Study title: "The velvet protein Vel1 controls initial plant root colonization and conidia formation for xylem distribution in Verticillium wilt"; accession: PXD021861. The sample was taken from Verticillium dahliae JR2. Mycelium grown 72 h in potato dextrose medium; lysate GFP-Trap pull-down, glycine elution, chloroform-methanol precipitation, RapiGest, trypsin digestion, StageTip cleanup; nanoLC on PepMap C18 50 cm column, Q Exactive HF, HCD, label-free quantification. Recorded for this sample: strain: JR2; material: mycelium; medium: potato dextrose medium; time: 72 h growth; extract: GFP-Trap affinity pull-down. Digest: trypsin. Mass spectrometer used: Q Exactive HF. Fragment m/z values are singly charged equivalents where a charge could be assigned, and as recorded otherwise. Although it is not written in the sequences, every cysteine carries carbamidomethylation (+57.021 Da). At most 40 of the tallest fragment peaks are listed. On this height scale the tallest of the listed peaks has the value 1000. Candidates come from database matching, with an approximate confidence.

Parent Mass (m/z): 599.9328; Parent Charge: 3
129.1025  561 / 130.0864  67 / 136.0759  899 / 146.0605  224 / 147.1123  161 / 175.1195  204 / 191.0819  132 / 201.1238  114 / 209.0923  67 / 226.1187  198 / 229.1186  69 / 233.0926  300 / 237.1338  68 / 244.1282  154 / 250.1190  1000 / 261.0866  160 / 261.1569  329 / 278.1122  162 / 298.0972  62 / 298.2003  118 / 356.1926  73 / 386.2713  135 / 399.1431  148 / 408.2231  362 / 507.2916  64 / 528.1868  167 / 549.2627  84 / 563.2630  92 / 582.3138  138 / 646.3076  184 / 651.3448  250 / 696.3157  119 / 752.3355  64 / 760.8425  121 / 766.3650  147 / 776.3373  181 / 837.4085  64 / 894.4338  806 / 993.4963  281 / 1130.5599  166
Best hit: NYETCHVGADGSVFNK, high
Modified residues: only the fixed ones
Chemical formula: C76H112N22O27S
Calculated mass: 1796.7788 Da
Precursor mass error: -1.2 ppm
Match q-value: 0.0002
Labelled peaks: y1-H2O = 129.1025, y1-NH3 = 130.0864, imm Y = 136.0759, y1 = 147.1123, int HV = 237.1338, y2-NH3 = 244.1282, a2 = 250.1190, b2-NH3 = 261.0866, y2 = 261.1569, b2 = 278.1122, int CH = 298.0972, int TCH = 399.1431, y3 = 408.2231, y4 = 507.2916, int ETCH = 528.1868, y6 = 651.3448, y13²⁺ = 696.3157, y14-NH3²⁺ = 752.3355, y14²⁺ = 760.8425, y7 = 766.3650, y8 = 837.4085, y9 = 894.4338, y10 = 993.4963, y11 = 1130.5599